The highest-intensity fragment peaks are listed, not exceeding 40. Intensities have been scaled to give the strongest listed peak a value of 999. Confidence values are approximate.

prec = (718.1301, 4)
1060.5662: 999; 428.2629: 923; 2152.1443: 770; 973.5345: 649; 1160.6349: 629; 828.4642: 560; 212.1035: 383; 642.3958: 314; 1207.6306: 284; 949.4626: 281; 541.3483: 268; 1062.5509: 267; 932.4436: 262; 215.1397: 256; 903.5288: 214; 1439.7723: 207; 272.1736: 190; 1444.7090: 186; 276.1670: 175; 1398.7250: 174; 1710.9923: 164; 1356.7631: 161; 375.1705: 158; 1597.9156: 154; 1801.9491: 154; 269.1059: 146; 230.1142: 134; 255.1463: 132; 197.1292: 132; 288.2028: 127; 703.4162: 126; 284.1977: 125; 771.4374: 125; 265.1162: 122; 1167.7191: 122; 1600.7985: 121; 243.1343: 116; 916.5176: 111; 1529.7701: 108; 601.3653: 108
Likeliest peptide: AVLTNPAISSNPQHPGFPNVGETIGVPR [0.90]
Mods: none
Formula: C127H201N37O39
Monoisotopic mass: 2868.4882 Da
Mass error: +1.1 ppm
Source protein: Pentalenic acid synthase (SRIMR7_01710, A0ABY3YSC3)
Residues: 84-111
Protein's organism: Streptomyces rimosus
Fragment matches:
255.15,y2-NH3
272.17,y2
284.20,b3
428.26,y4
541.35,y5
642.40,y6
771.44,y7
828.46,y8
1439.77,y14
1801.95,y17

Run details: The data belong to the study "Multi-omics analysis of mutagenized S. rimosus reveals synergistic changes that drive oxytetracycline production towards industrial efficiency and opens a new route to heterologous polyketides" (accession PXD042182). The sample is from Streptomyces rimosus subsp. rimosus. Sample conditions: material: cells. Proteolysis was carried out with trypsin. MS used: Q Exactive HF. Note that fragments of known charge are reported as if singly charged.